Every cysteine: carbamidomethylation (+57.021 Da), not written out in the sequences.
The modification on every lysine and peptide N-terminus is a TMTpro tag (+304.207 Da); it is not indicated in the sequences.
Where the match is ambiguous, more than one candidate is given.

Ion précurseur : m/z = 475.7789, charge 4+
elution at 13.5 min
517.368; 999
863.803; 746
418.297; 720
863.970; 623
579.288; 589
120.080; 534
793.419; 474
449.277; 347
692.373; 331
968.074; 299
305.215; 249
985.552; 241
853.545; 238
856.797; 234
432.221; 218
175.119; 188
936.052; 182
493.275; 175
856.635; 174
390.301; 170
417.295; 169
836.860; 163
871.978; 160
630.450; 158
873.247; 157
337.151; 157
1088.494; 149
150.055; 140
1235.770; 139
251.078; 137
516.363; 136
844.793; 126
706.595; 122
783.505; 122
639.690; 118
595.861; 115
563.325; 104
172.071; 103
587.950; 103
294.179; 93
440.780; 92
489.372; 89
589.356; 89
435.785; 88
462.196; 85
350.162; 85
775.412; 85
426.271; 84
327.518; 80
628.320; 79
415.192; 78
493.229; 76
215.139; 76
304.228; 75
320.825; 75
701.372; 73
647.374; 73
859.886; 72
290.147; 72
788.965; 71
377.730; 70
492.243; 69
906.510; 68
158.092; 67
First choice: unknown

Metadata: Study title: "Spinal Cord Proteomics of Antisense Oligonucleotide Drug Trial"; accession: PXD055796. The sample analysed here came from Homo sapiens. Conditions of this sample: run type: fraction series; material: spinal cord tissue; extract: high-pH reversed-phase peptide fraction; fraction: 25. The protease used was trypsin. Mass spectrometer Orbitrap Astral, fragmentation HCD.